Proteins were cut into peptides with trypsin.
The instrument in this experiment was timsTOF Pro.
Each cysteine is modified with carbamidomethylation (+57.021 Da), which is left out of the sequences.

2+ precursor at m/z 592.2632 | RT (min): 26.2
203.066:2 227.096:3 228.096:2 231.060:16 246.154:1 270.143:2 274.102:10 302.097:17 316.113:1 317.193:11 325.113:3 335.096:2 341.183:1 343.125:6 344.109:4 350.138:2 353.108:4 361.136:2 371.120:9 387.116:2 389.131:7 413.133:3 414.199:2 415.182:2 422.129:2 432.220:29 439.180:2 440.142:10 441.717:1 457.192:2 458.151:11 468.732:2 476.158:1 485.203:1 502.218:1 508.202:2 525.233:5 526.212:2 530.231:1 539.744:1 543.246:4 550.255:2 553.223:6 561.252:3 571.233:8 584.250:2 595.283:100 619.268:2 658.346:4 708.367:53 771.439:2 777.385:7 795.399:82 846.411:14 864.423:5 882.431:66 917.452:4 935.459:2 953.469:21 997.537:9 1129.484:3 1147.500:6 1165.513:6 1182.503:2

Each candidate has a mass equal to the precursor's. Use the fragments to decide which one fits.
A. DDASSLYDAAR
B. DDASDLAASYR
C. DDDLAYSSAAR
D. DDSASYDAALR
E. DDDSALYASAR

Answer A: DDASSLYDAAR.

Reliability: very strong
Assignments: [(595.283, "y5"), (795.399, "y7"), (882.431, "y8"), (708.367, "y6"), (432.220, "y4"), (953.469, "y9"), (302.097, "b3"), (231.060, "b2"), (317.193, "y3"), (458.151, "b5-H2O"), (274.102, "a3"), (371.120, "b4-H2O"), (571.233, "b6-H2O"), (389.131, "b4"), (777.385, "y7-H2O"), (864.423, "y8-H2O"), (935.459, "y9-H2O"), (361.136, "a4"), (203.066, "a2"), (246.154, "y2"), (441.717, "y8^2"), (476.158, "b5")]